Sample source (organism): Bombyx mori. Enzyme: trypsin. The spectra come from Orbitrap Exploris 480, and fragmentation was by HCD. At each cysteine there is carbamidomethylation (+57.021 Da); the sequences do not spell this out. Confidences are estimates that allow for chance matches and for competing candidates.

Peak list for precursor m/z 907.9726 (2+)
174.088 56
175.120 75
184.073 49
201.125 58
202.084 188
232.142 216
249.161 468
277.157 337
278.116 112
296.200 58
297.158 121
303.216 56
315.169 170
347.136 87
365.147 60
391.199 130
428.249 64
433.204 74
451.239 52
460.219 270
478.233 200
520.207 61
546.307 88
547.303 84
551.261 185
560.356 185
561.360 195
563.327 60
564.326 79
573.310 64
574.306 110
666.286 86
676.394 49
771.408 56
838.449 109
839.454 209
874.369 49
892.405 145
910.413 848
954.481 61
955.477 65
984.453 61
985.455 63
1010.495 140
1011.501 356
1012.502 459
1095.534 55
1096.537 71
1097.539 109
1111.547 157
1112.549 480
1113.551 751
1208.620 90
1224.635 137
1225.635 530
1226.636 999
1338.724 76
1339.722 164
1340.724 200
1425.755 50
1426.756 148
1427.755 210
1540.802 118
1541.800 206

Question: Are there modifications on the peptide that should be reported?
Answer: No.

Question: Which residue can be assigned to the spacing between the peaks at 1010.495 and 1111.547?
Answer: The distance between the peaks is 101.052, which fits the residue mass of threonine (T), 101.048.

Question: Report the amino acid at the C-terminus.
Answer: It is lysine (K).

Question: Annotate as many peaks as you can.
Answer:
303.216,y2
560.356,y5
838.449,y7
1010.495,y9
1111.547,y10
1224.635,y11
277.157,b2
391.199,b3
478.233,b4
460.219,b4-H2O
573.310,b5-H2O
249.161,a2

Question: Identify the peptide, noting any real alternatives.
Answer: LYNSILTGDYDSAVRK (prob. 0.99)

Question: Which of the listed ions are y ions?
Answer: y2, y5, y7, y9, y10 and y11.